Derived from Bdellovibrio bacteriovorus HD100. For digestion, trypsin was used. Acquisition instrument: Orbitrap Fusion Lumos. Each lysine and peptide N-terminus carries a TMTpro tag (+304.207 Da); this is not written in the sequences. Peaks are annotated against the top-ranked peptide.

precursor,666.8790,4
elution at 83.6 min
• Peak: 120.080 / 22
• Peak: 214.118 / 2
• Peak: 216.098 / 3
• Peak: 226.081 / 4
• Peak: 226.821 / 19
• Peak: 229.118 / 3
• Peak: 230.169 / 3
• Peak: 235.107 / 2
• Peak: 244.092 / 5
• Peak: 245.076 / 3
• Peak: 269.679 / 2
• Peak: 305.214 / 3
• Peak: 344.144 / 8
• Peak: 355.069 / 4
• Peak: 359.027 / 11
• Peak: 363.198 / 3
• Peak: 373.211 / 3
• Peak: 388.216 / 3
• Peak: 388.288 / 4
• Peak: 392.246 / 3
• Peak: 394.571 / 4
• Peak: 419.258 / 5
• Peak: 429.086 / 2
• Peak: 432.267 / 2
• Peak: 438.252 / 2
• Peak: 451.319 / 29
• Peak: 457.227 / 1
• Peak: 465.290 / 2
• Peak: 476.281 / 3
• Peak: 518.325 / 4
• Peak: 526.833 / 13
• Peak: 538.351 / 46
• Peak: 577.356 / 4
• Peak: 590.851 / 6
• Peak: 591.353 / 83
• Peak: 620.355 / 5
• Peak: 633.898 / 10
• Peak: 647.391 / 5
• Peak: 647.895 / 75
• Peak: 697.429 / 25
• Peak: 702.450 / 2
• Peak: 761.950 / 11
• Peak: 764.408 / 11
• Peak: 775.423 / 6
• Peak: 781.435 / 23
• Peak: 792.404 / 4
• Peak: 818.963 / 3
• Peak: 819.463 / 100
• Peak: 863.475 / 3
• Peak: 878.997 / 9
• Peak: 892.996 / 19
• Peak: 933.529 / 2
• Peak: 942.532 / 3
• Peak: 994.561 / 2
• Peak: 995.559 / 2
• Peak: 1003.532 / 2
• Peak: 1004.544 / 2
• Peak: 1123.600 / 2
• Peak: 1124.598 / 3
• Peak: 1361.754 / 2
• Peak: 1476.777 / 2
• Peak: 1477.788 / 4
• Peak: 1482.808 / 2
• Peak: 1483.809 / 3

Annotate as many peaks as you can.
451.319: y1+ +K; 538.351: y2+ +S; 269.679: y2++; 781.435: y4+ +NE; 392.246: b1+ +S; 620.355: b3+ +ID; 526.833: b4++ +K; 591.353: b5++ +E; 647.895: b6++ +I; 697.429: b7++ +V; 761.950: b8++ +E; 819.463: b9++ +D; 892.996: b10++ +F; 942.532: b11++ +V; 764.408: y4-NH3+; 863.475: y5-NH3+; 1124.598: y7-H2O+; 933.529: b11-H2O++; 214.118: internal-VN; 216.098: internal-NE-CO; 226.081: internal-NE-H2O; 229.118: internal-ID; 244.092: internal-NE; 245.076: internal-ED; 344.144: internal-VED; 457.227: internal-IVED; 120.080: imm F; 305.214: intact tag

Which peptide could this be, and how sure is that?
SIDKEIVEDFVNESK, 0.99
Another precursor seems to contribute: NVQEVEYELLLTSR, 3+, precursor 666.37. Ions: 363.198: y3+; 476.281: y4+; 518.325: b2+; 702.450: y6+; 775.423: b4+; 994.561: y8+; 1003.532: b6+; 1123.600: y9+